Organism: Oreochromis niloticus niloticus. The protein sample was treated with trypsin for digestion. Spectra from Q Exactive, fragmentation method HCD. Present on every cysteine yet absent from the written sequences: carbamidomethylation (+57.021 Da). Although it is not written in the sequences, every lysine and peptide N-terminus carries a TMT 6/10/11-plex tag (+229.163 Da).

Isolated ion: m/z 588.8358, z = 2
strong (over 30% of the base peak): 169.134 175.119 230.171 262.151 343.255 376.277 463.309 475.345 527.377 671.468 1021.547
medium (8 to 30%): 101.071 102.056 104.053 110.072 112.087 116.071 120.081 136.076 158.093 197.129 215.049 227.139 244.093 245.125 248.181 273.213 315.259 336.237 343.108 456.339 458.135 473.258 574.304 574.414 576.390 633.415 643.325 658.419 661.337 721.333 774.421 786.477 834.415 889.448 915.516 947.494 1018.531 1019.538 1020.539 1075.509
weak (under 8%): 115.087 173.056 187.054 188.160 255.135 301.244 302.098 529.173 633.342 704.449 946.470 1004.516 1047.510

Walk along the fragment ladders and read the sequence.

Precursor m/z = 588.8358, charge = 2+, neutral mass = 1175.657 Da.

y ions in order from the C-terminus, measured from water plus a proton (19.018):
y1 175.119: +156.101 = R
y2 262.151: +87.032 = S
y ion 721.333: +459.182 = an unread stretch
y ion 834.415: +113.082 = L/I
Remaining mass between the last y ion and MH+: 342.25 = L/I with the terminal +229.16

The b series is read from the N-terminus and starts from a proton (1.007):
b1 343.255: +342.248 = L/I with the terminal +229.16
b2 456.339: +113.084 = L/I
b3 527.377: +71.038 = A
b4 658.419: +131.042 = M
b5 786.477: +128.058 = Q
b6 915.516: +129.039 = E
Remaining mass between the last b ion and MH+ - H2O: 243.14 = a gap that fits R + S (order open)

Matched peptide: LIAMQESR. Calculated mass: 1175.654 Da. Telling L from I takes more than these masses.

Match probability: 99%
Peak labels:
| m/z | ion |
|---|---|
| 175.119 | y1 |
| 262.151 | y2 |
| 721.333 | y6 |
| 834.415 | y7 |
| 343.255 | b1 |
| 456.339 | b2 |
| 527.377 | b3 |
| 658.419 | b4 |
| 786.477 | b5 |
| 915.516 | b6 |
| 158.093 | y1-NH3 |
| 245.125 | y2-NH3 |
| 315.259 | a1 |
| 101.071 | imm. Q |
| 102.056 | imm. E |
| 104.053 | imm. M |
| 112.087 | imm. R-NH3 |
| 230.171 | whole tag |